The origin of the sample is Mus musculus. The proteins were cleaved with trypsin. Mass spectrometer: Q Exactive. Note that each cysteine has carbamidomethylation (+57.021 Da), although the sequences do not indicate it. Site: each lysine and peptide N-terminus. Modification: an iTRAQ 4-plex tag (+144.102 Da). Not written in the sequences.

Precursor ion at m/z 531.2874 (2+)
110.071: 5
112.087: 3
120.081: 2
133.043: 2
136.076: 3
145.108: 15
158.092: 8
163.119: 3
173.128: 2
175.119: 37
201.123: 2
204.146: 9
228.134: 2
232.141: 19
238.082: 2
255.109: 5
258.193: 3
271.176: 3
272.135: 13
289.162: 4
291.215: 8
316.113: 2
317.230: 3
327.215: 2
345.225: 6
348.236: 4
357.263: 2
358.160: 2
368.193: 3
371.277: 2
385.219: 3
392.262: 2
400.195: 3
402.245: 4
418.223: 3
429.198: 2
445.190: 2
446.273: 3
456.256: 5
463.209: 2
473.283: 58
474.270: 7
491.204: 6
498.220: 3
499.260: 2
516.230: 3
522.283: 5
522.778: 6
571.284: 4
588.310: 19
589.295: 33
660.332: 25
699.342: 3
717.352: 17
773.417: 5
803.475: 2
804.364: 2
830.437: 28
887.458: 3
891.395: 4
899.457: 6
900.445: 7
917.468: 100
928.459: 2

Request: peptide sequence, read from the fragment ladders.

Since the precursor at m/z 531.2874 has charge 2+, its neutral mass is 1060.560 Da.

Reading from the C-terminal end, the y series starts at water plus a proton (19.018):
y1 175.119: +156.101 = R
y2 289.162: +114.043 = N
y3 402.245: +113.083 = L/I
y4 473.283: +71.038 = A
y5 588.310: +115.027 = D
y6 717.352: +129.042 = E
y7 830.437: +113.085 = L/I
Mass difference, last y ion to MH+: 231.13 = S with the terminal +144.10

From the N-terminus, the b series, with one proton (1.007) as its origin:
b1 232.141: +231.134 = S with the terminal +144.10
b2 345.225: +113.084 = L/I
b3 474.270: +129.045 = E
b4 589.295: +115.025 = D
b5 660.332: +71.037 = A
b6 773.417: +113.085 = L/I
b7 887.458: +114.041 = N
Delta mass, final b ion to full peptide (MH+ minus water): 156.10 = R

Peptide matched to the spectrum: SLEDALNR, computed mass 1060.563 Da. Note that the steps do not separate L from I.

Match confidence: 99%
Explained peaks:
112.087,R-NH3 immonium
145.108,intact tag
158.092,y1-NH3
175.119,y1
204.146,a1
228.134,int(LN)
232.141,b1
272.135,y2-NH3
289.162,y2
316.113,int(EDA)
317.230,a2
327.215,b2-H2O
345.225,b2
358.160,int(LED)
385.219,y3-NH3
402.245,y3
429.198,int(LEDA)
446.273,a3
456.256,b3-H2O
473.283,y4
474.270,b3
522.283,precursor-H2O++
522.778,precursor-NH3++
571.284,b4-H2O
588.310,y5
589.295,b4
660.332,b5
699.342,y6-H2O
717.352,y6
773.417,b6
830.437,y7
887.458,b7